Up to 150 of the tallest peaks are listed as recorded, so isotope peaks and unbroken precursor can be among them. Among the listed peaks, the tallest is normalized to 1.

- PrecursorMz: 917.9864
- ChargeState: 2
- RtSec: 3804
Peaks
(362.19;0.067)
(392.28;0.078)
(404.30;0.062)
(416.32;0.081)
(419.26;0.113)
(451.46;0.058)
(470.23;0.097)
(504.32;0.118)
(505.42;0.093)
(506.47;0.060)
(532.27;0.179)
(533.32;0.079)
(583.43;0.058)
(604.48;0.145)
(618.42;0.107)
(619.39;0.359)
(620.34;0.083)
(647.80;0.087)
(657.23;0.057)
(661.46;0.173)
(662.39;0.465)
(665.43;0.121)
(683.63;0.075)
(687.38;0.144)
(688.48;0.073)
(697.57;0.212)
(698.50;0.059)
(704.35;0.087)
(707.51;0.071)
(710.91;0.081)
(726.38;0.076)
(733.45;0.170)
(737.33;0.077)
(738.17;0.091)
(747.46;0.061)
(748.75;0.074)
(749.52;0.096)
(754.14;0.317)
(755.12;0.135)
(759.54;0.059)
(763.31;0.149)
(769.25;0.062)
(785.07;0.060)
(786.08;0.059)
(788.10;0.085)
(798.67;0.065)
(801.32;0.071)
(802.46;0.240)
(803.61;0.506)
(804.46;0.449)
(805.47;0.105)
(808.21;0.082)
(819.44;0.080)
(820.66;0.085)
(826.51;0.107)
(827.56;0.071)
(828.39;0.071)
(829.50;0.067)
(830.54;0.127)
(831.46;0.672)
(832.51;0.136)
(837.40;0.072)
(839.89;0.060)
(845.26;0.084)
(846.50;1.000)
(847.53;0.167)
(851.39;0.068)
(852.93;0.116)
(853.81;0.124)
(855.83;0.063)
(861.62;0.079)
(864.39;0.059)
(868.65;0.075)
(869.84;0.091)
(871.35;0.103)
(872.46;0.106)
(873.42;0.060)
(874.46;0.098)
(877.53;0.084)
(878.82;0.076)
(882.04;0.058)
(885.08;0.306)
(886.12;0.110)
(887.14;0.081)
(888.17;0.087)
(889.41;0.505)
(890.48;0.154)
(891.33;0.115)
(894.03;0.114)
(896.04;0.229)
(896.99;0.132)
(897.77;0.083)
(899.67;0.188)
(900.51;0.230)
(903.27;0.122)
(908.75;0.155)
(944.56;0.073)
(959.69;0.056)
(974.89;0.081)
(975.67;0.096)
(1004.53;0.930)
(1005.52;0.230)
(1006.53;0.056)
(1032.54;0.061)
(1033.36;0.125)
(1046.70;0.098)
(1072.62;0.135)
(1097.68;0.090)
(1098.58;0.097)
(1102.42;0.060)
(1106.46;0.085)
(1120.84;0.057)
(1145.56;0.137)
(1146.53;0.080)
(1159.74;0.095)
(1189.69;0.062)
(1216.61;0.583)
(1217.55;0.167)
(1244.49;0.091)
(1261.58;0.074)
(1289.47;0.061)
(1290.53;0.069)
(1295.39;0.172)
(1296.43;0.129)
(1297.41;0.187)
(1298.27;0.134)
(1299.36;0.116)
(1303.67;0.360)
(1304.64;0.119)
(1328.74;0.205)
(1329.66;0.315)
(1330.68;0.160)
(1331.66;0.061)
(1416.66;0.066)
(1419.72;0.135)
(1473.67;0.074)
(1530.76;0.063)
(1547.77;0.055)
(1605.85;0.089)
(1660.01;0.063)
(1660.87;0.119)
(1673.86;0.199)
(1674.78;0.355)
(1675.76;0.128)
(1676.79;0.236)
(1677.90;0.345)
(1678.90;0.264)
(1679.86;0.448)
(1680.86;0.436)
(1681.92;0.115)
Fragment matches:
| m/z | ion |
|---|---|
| 416.32 | y(3) +QIR |
| 763.31 | y(6) +SME |
| 1004.53 | y(8) +LQ |
| 1216.61 | y(10) +PD |
| 1303.67 | y(11) +S |
| 1416.66 | y(12) +L |
| 1473.67 | y(13) +G |
| 362.19 | b(1) +[TMTpro]-G |
| 419.26 | b(2) +G |
| 532.27 | b(3) +L |
| 619.39 | b(4) +S |
| 831.46 | b(6) +PD |
| 944.56 | b(7) +L |
| 1072.62 | b(8) +Q |
| 1159.74 | b(9) +S |
| 1419.72 | b(11) +ME |
| 1547.77 | b(12) +Q |
| 1660.87 | b(13) +I |
| 874.46 | y(7)-NH3 |
| 1530.76 | b(12)-NH3 |
| 504.32 | a(3) |
| 533.32 | b(3) isotope |
| 620.34 | b(4) isotope |
| 832.51 | b(6) isotope |
| 1005.52 | y(8) isotope |
| 1217.55 | y(10) isotope |
| 1304.64 | y(11) isotope |
Proposed peptides:
  [TMTpro]-GGLSPDLQSMEQIR [99%]
PTMs: a TMTpro tag on the N-terminus | Bond coverage: 11 of 13 | Observed mass: 1833.958 Da | Order taken from the database: P5-D6, M10-E11

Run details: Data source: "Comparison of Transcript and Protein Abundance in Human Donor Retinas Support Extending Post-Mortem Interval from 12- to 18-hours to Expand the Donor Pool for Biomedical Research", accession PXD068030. Species: Homo sapiens. Recorded for this sample: material: retina (macular punch inferior to fovea); mixed in multiplex: post-mortem interval 12 h and 18 h, 7 donors; fraction: high pH fraction 21% acetonitrile. Proteolysis: trypsin. How were the spectra acquired? On Orbitrap Eclipse, using CID. Fragments were measured at unit resolution, so match them within 0.5 m/z.